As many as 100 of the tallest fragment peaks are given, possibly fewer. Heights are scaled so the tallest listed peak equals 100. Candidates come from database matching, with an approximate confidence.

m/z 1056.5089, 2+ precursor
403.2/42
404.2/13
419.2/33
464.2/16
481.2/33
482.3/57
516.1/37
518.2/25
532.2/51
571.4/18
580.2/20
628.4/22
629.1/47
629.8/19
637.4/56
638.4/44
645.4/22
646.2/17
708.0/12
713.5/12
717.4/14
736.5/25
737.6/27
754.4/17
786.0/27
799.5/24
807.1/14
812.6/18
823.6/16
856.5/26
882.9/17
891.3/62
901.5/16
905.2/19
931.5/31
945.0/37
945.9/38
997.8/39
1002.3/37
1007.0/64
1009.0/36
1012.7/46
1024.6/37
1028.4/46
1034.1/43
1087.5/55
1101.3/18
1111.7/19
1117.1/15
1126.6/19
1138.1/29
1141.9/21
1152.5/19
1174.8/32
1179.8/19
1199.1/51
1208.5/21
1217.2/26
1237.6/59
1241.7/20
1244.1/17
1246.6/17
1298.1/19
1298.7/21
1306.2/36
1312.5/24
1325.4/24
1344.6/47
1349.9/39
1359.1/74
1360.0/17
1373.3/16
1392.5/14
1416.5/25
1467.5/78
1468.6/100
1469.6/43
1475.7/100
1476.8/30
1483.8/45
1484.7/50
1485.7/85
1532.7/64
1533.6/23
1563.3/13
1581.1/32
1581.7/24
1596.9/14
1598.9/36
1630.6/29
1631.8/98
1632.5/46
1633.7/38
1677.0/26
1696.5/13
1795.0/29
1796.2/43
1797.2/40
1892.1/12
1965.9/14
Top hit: [Carbamyl]-DM[Oxidation]IILPEMVGSMVGVYNGK 45% / [Carbamyl]-DMIILPEM[Oxidation]VGSMVGVYNGK 35% / [Carbamyl]-DMIILPEMVGSM[Oxidation]VGVYNGK 10%
These differ only in where the modification sits.
Interpreted peaks (first sequence): [(419.2, "b3"), (464.2, "y4-NH3"), (481.2, "y4"), (532.2, "b4"), (580.2, "y5"), (637.4, "y6"), (645.4, "b5"), (736.5, "y7"), (1241.7, "y12"), (1475.7, "b13"), (1476.8, "b13 isotope"), (1532.7, "b14"), (1533.6, "b14 isotope"), (1631.8, "b15"), (1965.9, "b18")]

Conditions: Species listed for the study: Homo sapiens and Mus musculus. Recorded for this sample: method: CID, ion trap MS/MS peak list (MaxQuant). Peptides were generated by digestion with trypsin. Fragment tolerance: 0.5 m/z.